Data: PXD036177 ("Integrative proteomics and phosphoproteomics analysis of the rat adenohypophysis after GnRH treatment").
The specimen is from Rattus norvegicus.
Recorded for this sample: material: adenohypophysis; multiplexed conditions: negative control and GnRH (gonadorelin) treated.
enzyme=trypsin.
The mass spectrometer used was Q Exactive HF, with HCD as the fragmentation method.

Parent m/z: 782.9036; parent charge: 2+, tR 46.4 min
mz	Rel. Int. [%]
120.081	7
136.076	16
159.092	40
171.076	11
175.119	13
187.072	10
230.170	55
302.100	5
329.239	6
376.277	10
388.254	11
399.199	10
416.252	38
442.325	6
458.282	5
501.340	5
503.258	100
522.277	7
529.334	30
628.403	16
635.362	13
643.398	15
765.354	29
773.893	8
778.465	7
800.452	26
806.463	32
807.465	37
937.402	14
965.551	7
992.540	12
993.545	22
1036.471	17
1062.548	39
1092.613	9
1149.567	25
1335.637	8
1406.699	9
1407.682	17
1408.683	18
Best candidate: [+229.1629]-WIVGDFDSPSGR (confidence 99%)
Calculated mass: 1563.7884 Da; Precursor mass error: +2.7 ppm; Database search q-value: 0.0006; Precursor neutral mass: 1563.793 Da; Cleavage: one end was not made by the enzyme; Order not shown by the fragments: G4-D5, F6-D7, S8-G11
Fragment annotation:
175.119 → y1
503.258 → y5
765.354 → y7
937.402 → y9
1036.471 → y10
416.252 → b1
529.334 → b2
628.403 → b3
800.452 → b5
1062.548 → b7
399.199 → y4-NH3
388.254 → a1
501.340 → a2
773.893 → prec-H2O^2
120.081 → Imm-F
159.092 → Imm-W
230.170 → tag ion